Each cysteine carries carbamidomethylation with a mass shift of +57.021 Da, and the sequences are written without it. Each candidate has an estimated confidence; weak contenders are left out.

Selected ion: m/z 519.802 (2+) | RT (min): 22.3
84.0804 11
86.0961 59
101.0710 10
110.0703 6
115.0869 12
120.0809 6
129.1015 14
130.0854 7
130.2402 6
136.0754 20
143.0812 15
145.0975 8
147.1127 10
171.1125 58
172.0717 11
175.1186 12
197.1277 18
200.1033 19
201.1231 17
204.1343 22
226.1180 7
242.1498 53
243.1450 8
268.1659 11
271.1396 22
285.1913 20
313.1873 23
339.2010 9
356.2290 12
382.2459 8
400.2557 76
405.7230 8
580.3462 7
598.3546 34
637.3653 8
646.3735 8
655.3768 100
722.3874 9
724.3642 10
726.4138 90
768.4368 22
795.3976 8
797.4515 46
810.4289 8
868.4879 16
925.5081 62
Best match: LGAAAGPTPVGK (prob. 99%)
Modifications: none; Elemental formula: C46H79N13O14; Explained intensity: 80%; Backbone bonds with an ion: 9 of 11; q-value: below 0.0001; From protein: Delta-aminolevulinic acid dehydratase (PBGS, S8F7E9); Protein's organism: Toxoplasma gondii; Neutral mass: 1037.589 Da
Assignments: 84.0804 immonium K-NH3; 86.0961 immonium L/I; 115.0869 int AA-CO; 129.1015 y1-H2O; 130.0854 y1-NH3; 143.0812 int AA; 147.1127 y1; 171.1125 b2; 197.1277 int PV; 200.1033 int GAA; 204.1343 y2; 226.1180 int AGP; 242.1498 b3; 271.1396 int GAAA; 285.1913 y3-H2O; 313.1873 b4; 382.2459 y4-H2O; 400.2557 y4; 580.3462 y6-H2O; 598.3546 y6; 637.3653 y7-H2O; 655.3768 y7; 726.4138 y8; 797.4515 y9; 868.4879 y10; 925.5081 y11

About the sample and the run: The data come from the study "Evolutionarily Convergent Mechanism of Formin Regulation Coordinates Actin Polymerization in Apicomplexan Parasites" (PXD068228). Derived from Toxoplasma gondii ME49. Conditions of this sample: strain: ME49; extract: in-gel tryptic digest. The digestion used trypsin. The data come from Orbitrap Eclipse.